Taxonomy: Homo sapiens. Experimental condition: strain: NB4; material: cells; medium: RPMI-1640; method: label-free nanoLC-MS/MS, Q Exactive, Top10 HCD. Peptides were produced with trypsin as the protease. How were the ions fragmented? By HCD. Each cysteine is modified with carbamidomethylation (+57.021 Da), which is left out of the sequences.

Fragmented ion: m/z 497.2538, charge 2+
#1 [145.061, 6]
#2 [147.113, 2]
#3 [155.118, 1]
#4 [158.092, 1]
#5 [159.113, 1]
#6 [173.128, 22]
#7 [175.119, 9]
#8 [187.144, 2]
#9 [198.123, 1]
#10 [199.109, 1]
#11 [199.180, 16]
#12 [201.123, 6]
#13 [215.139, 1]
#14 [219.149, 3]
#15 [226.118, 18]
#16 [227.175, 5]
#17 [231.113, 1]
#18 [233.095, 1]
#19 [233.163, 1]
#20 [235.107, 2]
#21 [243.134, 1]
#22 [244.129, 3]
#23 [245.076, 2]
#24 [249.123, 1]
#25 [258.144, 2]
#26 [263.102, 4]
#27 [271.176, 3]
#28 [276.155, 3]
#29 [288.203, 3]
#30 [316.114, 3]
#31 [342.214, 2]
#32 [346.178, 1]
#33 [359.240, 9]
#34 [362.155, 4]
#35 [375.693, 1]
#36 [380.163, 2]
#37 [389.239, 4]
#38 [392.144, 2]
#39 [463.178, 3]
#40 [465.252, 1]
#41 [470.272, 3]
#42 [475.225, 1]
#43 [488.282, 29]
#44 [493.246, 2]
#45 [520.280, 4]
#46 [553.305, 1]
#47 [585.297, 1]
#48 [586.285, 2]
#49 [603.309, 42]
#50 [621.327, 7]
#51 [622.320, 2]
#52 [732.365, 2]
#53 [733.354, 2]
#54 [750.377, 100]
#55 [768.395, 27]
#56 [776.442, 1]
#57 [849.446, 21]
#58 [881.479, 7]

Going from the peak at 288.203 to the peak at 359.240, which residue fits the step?
With a residue mass of 71.037, alanine (A) matches the gap of 71.037.

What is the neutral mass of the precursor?
The calculation (m/z − 1.00728) × 2 returns 992.493 Da.

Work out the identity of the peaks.
175.119: y1 | 288.203: y2 | 359.240: y3 | 488.282: y4 | 603.309: y5 | 750.377: y6 | 375.693: y6++ | 849.446: y7 | 145.061: b1 | 244.129: b2 | 158.092: y1-NH3 | 271.176: y2-NH3 | 342.214: y3-NH3 | 470.272: y4-H2O | 585.297: y5-H2O | 586.285: y5-NH3 | 732.365: y6-H2O | 733.354: y6-NH3 | 226.118: b2-H2O | 235.107: internal-FD-CO | 245.076: internal-DE | 263.102: internal-FD | 316.114: internal-DEA | 392.144: internal-FDE | 463.178: internal-FDEA

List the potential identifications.
[+43.0058]-TVFDEAIR (0.99)